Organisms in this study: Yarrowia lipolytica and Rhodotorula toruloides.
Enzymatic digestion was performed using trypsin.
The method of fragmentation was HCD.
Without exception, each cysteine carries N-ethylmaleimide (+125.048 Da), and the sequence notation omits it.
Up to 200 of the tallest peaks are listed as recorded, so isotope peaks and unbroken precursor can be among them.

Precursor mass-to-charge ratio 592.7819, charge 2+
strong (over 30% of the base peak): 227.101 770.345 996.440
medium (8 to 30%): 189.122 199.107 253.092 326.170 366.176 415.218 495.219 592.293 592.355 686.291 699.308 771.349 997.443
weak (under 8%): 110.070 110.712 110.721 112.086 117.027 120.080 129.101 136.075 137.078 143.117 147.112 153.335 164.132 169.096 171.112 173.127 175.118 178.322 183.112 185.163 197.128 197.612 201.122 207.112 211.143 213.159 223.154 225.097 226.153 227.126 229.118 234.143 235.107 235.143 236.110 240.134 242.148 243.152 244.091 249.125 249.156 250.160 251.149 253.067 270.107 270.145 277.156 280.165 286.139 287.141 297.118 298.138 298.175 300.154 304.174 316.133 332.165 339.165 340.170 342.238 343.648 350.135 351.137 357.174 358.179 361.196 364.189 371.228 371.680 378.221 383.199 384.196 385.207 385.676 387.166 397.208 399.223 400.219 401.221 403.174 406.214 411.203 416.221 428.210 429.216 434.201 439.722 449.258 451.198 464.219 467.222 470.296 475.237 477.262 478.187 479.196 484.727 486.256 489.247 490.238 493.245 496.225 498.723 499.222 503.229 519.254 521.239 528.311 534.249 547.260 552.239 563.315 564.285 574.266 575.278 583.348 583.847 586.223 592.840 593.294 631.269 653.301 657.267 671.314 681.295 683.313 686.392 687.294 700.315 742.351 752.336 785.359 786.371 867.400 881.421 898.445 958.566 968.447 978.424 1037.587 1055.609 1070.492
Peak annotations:
y2+ 189.122
y4+ 415.218
y5+ 486.256
b2+ 253.092
b3+ 366.176
b4+ 495.219
b5+ 552.239
b6+ 699.308
b7+ 770.345
b7++ 385.676
b8+ 867.400
b8++ 434.201
b9+ 996.440
b9++ 498.723
y2-H2O+ 171.112
y3-H2O+ 300.154
y4-H2O+ 397.208
b6-H2O+ 681.295
b7-H2O+ 752.336
b9-H2O+ 978.424
a2+ 225.097
a4+ 467.222
a6+ 671.314
a7+ 742.351
a9+ 968.447
internal AP 169.096
internal PE-CO 199.107
internal EV-CO 201.122
internal HI-CO 223.154
internal PE 227.101
internal EV 229.118
internal HI 251.149
internal APE 298.138
internal PEV 326.170
imm. H 110.070
imm. F 120.080
y4+ M+1 416.221
b4+ M+1 496.225
b9++ M+1 499.222
b6+ M+1 700.315
b7+ M+1 771.349
b9+ M+1 997.443
Ranked matches:
  DHIEGFAPEVA - 99%
Mods: none
Calculated mass: 1183.5510 Da
Precursor error: -1.4 ppm
Intensity explained: 63%
Cleavages seen: 8 of 10
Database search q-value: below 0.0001
Cleavage: one end was not made by the enzyme
Order taken from the database: D1-H2, V10-A11